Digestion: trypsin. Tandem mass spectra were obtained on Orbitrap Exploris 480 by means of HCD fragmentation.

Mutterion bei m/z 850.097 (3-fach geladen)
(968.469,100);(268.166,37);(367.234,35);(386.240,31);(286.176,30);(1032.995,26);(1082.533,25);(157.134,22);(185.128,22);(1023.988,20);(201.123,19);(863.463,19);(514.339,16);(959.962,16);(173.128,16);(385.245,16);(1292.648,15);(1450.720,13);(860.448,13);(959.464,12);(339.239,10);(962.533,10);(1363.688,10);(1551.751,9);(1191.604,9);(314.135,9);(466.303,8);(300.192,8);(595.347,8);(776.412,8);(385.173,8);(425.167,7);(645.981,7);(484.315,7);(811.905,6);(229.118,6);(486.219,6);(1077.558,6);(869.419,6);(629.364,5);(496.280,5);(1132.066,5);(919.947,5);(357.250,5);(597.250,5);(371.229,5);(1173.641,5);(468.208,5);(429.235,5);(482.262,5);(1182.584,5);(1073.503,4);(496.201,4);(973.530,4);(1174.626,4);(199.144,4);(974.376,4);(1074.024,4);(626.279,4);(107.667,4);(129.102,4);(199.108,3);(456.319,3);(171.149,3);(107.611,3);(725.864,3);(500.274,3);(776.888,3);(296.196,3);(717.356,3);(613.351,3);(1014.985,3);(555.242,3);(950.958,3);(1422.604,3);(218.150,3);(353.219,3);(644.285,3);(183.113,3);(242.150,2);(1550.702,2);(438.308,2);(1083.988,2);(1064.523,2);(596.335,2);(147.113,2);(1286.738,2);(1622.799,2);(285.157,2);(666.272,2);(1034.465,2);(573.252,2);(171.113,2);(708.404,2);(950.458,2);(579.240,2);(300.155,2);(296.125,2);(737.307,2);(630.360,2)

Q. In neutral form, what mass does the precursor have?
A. 2547.269 Da, found by subtracting 1.00728 from the m/z and multiplying the difference by 3.

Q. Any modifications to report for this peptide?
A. The answer is no.

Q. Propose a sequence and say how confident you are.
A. ALTVVEPTDATSATNDVSFDKPAAK
Match confidence: 0.99

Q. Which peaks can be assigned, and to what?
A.
y1-H2O	129.102
y1	147.113
a2	157.134
int. PT-CO	171.113
int. VV-CO	171.149
b2	185.128
int. PT	199.108
int. VV	199.144
y2-NH3	201.123
y2	218.150
int. VE	229.118
b3-H2O	268.166
b3	286.176
int. PTD-H2O	296.125
int. TVV	300.192
int. PTD	314.135
a4	357.250
b4-H2O	367.234
int. PTDA	385.173
b4	385.245
y4	386.240
int. TVVE	429.235
a5	456.319
b5-H2O	466.303
b5	484.315
int. PTDAT	486.219
y5	514.339
int. PTDATS	573.252
b6-H2O	595.347
b6	613.351
y6	629.364
y14-NH3++	717.356
y14++	725.864
y16++	811.905
y8	863.463
y17++	869.419
y18++	919.947
y19-H2O++	959.464
y19-NH3++	959.962
y9	962.533
y19++	968.469
y20-H2O++	1023.988
y20++	1032.995
y10	1077.558
y21++	1082.533
y22++	1132.066
y23++	1182.584
y11	1191.604
y12	1292.648
y13	1363.688
y14	1450.720
y16	1622.799

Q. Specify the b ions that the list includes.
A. b2, b3, b4, b5 and b6.